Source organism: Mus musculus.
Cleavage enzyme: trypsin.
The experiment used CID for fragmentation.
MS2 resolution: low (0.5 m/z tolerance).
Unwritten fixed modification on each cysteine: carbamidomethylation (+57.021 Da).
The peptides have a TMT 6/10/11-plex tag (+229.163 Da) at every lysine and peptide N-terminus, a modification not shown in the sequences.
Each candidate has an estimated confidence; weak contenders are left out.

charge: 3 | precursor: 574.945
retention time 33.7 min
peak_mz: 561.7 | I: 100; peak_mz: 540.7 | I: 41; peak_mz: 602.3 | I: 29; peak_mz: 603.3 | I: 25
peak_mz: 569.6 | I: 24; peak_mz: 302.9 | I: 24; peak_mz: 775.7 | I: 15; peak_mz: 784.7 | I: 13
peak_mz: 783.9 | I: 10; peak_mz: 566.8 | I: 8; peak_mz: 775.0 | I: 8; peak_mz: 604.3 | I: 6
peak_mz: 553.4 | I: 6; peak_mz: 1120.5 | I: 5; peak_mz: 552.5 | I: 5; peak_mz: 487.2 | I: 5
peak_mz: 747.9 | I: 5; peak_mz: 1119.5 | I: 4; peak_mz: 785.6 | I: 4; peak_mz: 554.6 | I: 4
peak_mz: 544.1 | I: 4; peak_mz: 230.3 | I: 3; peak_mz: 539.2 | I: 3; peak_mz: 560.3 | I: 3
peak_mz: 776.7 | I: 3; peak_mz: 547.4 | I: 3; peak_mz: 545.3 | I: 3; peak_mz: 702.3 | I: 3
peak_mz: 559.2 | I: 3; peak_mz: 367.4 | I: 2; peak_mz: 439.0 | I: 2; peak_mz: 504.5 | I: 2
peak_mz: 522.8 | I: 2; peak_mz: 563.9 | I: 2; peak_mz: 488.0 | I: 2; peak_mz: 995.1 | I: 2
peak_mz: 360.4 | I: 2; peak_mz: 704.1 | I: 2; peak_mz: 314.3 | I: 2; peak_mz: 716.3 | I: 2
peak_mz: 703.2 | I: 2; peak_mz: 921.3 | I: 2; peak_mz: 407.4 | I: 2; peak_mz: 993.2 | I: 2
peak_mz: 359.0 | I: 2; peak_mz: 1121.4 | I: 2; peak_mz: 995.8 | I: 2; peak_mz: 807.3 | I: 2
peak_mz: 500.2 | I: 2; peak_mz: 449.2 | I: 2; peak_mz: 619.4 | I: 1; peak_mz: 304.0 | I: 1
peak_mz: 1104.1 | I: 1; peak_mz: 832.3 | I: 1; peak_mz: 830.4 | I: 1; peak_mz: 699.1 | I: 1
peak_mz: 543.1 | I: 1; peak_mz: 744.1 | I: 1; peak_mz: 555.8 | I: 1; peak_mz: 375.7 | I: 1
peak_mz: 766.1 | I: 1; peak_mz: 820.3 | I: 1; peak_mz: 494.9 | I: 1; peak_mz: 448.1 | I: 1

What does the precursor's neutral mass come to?
1721.813 Da, calculated as (m/z − 1.00728) × 3.

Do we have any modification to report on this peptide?
None.

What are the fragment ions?
302.9 y4++, 561.7 y8++, 487.2 b3 +SAV, 602.3 b4 +D, 1119.5 b8, 560.3 b8++, 775.0 b11++ +SWR, 702.3 y5-NH3, 488.0 b3 M+1

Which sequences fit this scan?
SAVDNCQDSWRR (99%)

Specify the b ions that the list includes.
b3, b4, b8 and b11.

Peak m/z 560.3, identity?
m/z 560.3 is labelled b8++, which refers to the first 8 residues (SAVDNCQD), charge 2+.

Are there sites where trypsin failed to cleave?
1: after R11.